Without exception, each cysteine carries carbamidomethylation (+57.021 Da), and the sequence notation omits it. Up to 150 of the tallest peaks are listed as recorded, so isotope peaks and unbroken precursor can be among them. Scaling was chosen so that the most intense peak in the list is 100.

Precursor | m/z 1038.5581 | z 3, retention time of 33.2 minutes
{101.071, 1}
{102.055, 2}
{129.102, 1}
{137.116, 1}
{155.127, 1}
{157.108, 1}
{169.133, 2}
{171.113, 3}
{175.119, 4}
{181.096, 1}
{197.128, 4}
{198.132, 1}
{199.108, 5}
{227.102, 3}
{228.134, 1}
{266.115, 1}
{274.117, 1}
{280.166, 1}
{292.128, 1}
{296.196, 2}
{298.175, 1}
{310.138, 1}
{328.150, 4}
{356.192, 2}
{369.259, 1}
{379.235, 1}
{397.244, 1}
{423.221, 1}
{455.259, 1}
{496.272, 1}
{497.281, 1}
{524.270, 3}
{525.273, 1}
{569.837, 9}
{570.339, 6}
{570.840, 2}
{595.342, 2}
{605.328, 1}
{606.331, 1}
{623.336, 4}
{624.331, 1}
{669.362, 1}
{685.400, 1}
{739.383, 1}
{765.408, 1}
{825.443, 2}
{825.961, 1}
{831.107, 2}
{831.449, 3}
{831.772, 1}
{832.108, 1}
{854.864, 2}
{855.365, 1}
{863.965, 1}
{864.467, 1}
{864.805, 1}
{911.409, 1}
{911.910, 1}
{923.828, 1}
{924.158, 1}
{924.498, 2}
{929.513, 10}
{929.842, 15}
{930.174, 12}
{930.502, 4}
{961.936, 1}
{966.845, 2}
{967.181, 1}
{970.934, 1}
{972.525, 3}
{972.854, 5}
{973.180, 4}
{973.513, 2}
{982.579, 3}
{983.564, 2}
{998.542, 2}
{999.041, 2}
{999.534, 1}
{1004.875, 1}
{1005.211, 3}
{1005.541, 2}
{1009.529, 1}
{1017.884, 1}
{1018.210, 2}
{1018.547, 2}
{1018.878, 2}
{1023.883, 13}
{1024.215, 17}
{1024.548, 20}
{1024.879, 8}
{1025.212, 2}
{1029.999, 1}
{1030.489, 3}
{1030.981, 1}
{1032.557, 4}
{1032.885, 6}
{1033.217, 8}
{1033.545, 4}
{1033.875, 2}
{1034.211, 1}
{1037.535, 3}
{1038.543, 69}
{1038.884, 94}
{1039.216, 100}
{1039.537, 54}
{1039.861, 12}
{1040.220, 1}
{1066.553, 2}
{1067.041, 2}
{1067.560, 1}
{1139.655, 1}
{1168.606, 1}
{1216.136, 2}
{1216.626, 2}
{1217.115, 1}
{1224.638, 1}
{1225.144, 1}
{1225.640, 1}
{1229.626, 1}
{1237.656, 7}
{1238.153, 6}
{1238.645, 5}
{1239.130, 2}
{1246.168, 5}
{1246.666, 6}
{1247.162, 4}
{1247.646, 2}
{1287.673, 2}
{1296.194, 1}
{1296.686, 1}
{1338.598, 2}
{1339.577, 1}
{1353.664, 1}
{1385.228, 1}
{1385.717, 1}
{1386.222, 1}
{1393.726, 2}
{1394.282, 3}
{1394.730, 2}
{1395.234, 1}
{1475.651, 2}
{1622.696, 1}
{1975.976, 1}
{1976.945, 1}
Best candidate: TPEPVVPTAPELRPSTSTDRPVTPKPTSR
Match probability: 90%
Next best: none
Monoisotopic mass: 3112.6517 Da; Mass error: +0.3 ppm; Intensity explained: 26%; From protein: Mediator of DNA damage checkpoint protein 1 (MDC1, Q14676)
What each peak is: 175.119 is y1 | 685.400 is y6 | 569.837 is y10++ | 863.965 is y16++ | 998.542 is y18++ | 1246.168 is y23++ | 929.513 is y26+++ | 972.525 is y27+++ | 1004.875 is y28+++ | 199.108 is b2 | 328.150 is b3 | 524.270 is b5 | 623.336 is b6 | 1066.553 is b20++ | 157.108 is y1-H2O | 669.362 is y12-NH3++ | 1237.656 is y23-NH3++ | 181.096 is b2-H2O | 310.138 is b3-H2O | 605.328 is b6-H2O | 171.113 is a2 | 496.272 is a5 | 595.342 is a6 | 1032.557 is prec-H2O+++ | 280.166 is int(VPT-H2O) | 296.196 is int(PVV) | 298.175 is int(VPT) | 397.244 is int(VVPT) | 423.221 is int(PEPV) | 102.055 is immonium E | 525.273 is b5 isotope | 570.339 is y10++ isotope | 570.840 is y10++ 2nd isotope | 864.467 is y16++ isotope | 929.842 is y26+++ isotope | 930.174 is y26+++ 2nd isotope | 930.502 is y26+++ 3rd isotope | 972.854 is y27+++ isotope | 973.180 is y27+++ 2nd isotope | 973.513 is y27+++ 3rd isotope | 999.041 is y18++ isotope | 999.534 is y18++ 2nd isotope | 1032.885 is prec-H2O+++ isotope | 1033.217 is prec-H2O+++ 2nd isotope | 1033.545 is prec-H2O+++ 3rd isotope | 1238.153 is y23-NH3++ isotope | 1238.645 is y23-NH3++ 2nd isotope | 1246.666 is y23++ isotope | 1247.162 is y23++ 2nd isotope

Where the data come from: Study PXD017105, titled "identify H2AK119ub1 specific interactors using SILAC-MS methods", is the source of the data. Origin (species): Homo sapiens. Enzyme used for proteolysis: trypsin. Spectra from Q Exactive, fragmentation method HCD.